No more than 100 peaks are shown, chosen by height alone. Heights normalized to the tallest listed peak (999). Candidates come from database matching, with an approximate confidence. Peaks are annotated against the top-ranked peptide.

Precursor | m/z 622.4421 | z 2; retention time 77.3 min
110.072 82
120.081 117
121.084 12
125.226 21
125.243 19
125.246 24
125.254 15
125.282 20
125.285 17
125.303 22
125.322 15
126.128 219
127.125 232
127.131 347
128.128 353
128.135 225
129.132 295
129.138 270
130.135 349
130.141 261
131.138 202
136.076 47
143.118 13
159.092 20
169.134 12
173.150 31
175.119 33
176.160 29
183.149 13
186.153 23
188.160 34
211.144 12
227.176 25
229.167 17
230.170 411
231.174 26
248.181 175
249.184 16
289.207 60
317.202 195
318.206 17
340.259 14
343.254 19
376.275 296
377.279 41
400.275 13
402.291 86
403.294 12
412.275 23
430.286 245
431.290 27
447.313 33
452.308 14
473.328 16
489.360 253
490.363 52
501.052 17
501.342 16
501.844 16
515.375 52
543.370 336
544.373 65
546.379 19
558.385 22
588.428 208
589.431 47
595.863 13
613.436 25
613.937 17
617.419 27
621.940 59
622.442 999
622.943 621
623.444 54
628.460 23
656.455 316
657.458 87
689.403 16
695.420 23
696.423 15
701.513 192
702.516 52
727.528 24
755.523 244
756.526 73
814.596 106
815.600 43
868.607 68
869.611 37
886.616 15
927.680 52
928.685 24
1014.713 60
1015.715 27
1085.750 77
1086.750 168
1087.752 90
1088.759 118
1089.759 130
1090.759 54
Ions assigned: 126.128 -> tag reporter; 127.125 -> tag reporter; 127.131 -> tag reporter; 128.128 -> tag reporter; 128.135 -> tag reporter; 129.132 -> tag reporter; 129.138 -> tag reporter; 130.135 -> tag reporter; 130.141 -> tag reporter; 131.138 -> tag reporter; 227.176 -> LL internal; 230.170 -> whole tag; 231.174 -> whole tag isotope; 289.207 -> a1; 317.202 -> b1; 318.206 -> b1 isotope; 340.259 -> LLL internal; 376.275 -> y1; 377.279 -> y1 isotope; 402.291 -> a2; 403.294 -> a2 isotope; 412.275 -> b2-H2O; 430.286 -> b2; 431.290 -> b2 isotope; 489.360 -> y2; 490.363 -> y2 isotope; 515.375 -> a3; 543.370 -> b3; 544.373 -> b3 isotope; 588.428 -> y3; 589.431 -> y3 isotope; 613.436 -> prec-H2O++; 613.937 -> prec-H2O++ isotope; 622.442 -> prec++; 622.943 -> prec++ isotope; 623.444 -> prec++ 2nd isotope; 628.460 -> a4; 656.455 -> b4; 657.458 -> b4 isotope; 701.513 -> y4; 702.516 -> y4 isotope; 727.528 -> a5; 755.523 -> b5; 756.526 -> b5 isotope; 814.596 -> y5; 815.600 -> y5 isotope; 868.607 -> b6; 869.611 -> b6 isotope; 927.680 -> y6; 928.685 -> y6 isotope
Proposed sequence: [TMT6plex]-SLLLVLK[TMT6plex], very strong
Mods: a TMT 6/10/11-plex tag on the N-terminus and a TMT 6/10/11-plex tag on K7 | Formula: C54[13C]8H112N10[15N]2O13 | Calculated mass: 1242.8681 Da | Mass error: +1.3 ppm | Cleavages seen: 6 of 6 | Measured neutral mass: 1242.870 Da

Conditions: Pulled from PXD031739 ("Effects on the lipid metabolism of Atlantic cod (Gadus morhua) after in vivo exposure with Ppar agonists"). The sample derives from Gadus morhua. Protease for the digest: trypsin. These are HCD spectra acquired on Q Exactive.